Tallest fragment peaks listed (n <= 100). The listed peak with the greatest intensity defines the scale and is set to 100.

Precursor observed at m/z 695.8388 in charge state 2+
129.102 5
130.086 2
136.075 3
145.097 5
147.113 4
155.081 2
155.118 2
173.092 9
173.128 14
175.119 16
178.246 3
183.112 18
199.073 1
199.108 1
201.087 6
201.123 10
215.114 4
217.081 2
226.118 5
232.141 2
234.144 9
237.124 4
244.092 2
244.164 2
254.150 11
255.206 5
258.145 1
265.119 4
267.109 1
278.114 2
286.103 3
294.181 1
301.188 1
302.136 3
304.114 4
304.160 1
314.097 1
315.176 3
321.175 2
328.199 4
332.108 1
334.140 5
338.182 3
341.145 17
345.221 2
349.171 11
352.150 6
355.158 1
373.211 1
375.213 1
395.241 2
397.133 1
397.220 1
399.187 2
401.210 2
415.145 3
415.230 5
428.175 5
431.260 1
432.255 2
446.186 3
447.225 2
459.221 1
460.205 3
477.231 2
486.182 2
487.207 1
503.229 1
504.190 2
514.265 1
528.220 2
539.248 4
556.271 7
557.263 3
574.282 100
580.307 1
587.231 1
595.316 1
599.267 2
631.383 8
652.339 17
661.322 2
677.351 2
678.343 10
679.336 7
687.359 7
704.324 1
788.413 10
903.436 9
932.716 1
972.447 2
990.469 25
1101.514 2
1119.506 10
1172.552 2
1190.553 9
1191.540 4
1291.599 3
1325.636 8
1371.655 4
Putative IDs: {"VTAESDTLPQDSK": "very high, 99%"}
PTMs: none
Chemical formula: C57H95N15O25
Mass error: +0.5 ppm
Share of listed intensity explained: 64%
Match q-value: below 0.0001
From protein: Uncharacterized protein (g.30735, A0A1B6FGM1)
Protein positions: 365-377
Explained peaks: 129.102 = y(1)-H2O, 130.086 = y(1)-NH3, 145.097 = TA-CO internal, 147.113 = y(1), 155.081 = TA-H2O internal, 173.092 = TA internal, 173.128 = a(2), 183.112 = b(2)-H2O, 199.073 = ES-H2O internal, 201.087 = AE internal, 201.123 = b(2), 217.081 = ES internal, 226.118 = PQ internal, 234.144 = y(2), 244.092 = QD internal, 244.164 = a(3), 254.150 = b(3)-H2O, 286.103 = SDT-H2O internal, 302.136 = TAE internal, 304.114 = SDT internal, 314.097 = ESD-H2O internal, 332.108 = ESD internal, 341.145 = PQD internal, 349.171 = y(3), 428.175 = PQDS internal, 459.221 = y(4)-H2O, 460.205 = y(4)-NH3, 477.231 = y(4), 556.271 = y(5)-H2O, 557.263 = y(5)-NH3, 574.282 = y(5), 687.359 = y(6), 788.413 = y(7), 903.436 = y(8), 972.447 = y(9)-H2O, 990.469 = y(9), 1101.514 = y(10)-H2O, 1119.506 = y(10), 1172.552 = y(11)-H2O, 1190.553 = y(11), 1291.599 = y(12)

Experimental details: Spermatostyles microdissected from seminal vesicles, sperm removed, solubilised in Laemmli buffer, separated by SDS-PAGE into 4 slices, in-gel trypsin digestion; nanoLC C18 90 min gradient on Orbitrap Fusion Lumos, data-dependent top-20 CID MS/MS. Conditions of this sample: organism: Cuerna striata; material: spermatostyles (pooled from several males); extract: SDS-PAGE gel slice, in-gel tryptic digest; fraction: gel slice 2. Protease for the digest: trypsin. Spectra from Orbitrap Fusion Lumos.